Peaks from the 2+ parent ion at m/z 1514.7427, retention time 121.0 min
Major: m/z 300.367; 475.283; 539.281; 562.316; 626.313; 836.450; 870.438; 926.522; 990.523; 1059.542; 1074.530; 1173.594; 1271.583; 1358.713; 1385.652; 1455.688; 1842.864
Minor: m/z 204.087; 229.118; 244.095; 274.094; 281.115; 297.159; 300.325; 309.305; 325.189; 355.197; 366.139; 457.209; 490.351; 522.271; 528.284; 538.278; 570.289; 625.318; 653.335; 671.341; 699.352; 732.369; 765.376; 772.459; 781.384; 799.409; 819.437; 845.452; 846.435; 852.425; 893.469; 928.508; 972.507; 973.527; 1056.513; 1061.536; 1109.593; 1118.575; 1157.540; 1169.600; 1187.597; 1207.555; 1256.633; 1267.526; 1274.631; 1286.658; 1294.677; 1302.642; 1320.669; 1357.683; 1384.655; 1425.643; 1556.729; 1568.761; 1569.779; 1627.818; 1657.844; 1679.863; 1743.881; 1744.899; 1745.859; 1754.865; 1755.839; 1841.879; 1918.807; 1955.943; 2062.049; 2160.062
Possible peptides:
1) DAGVGGLTQAGFLSGELALNS[Phospho]PGPLSPSGM[Oxidation]K[Label:2H(4)] (99%)
Monoisotopic mass: 3027.4562 Da
Precursor mass error: +4.8 ppm
Bond coverage: 20 of 30
Source protein: Transcription factor E2-alpha (TCF3, P15923)
Protein positions: 114-144
Protein's organism: Homo sapiens
Stretches of unproven order: D1-G3, V4-G6, G11-F12, G15-E16, P24-L25, P27-S28, G29-K31
Peak identities: y10 990.523, y5 539.281, y6 626.313, b10 870.438, y5-CH4SO 475.283, b12 1074.530, y8 836.450, y6-CH4SO 562.316, y12 1271.583, y13 M+1 1385.652, y11-H3PO4 1059.542, y12-H3PO4 1173.594, y14 1455.688, y13 1384.655, y18-H3PO4 M+1 1744.899, y11 1157.540, b7 570.289, y9 893.469, b12-H2O 1056.513, b10-H2O 852.425, b13 1187.597, b9 799.409, b3 244.095, b8-H2O 653.335, y17 1754.865, b9-H2O 781.384, b13-H2O 1169.600, y3 355.197, y10-H2O 972.507, y18 1841.879, b8 671.341, y14-H3PO4 1357.683, b14 1274.631, b18-NH3 1627.818, y18-H3PO4 1743.881, b6 457.209, y15 1568.761, y27-H3PO4^2+ 1294.677, b14-H2O 1256.633, y25^2+ 1286.658, y8-CH4SO 772.459, b17-NH3 1556.729, y8-NH3 819.437

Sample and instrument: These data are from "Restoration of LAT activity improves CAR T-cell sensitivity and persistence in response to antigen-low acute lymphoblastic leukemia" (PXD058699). Taxonomy: Homo sapiens. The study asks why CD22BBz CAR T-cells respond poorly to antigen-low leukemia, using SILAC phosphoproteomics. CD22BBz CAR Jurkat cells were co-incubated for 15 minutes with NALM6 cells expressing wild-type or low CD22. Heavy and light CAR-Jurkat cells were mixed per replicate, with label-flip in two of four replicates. Cleavage enzyme: trypsin. Tandem mass spectra were obtained on Q Exactive HF-X by means of HCD fragmentation.